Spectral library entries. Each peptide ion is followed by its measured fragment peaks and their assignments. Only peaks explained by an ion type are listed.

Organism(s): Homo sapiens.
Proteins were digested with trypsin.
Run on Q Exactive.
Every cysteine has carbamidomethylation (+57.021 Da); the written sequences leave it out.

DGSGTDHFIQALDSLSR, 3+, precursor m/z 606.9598
101.071 | 29 Imm-Q
110.072 | 25 Imm-H
120.081 | 100 Imm-F
145.061 | 21 a2
173.056 | 27 b2
175.119 | 10 y1
229.118 | 10 LD internal
242.150 | 29 IQ internal
462.268 | 81 y4
577.293 | 94 y5
690.378 | 36 y6
761.409 | 49 y7
817.304 | 19 b8
912.390 | 8 b9-H2O
1002.560 | 10 y9
ID confidence: almost certain, 99%

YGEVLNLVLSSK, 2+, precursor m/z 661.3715
102.055 | 22 Imm-E
129.102 | 21 y1-H2O
130.087 | 7 y1-NH3
136.076 | 100 Imm-Y
221.093 | 44 b2
234.146 | 8 y2
286.140 | 21 GEV internal
321.176 | 19 y3
350.136 | 43 b3
434.263 | 22 y4
440.289 | 7 VLNL internal
533.331 | 20 y5
760.450 | 19 y7
873.540 | 48 y8
972.602 | 7 y9
1158.661 | 11 y11
ID confidence: almost certain, 99%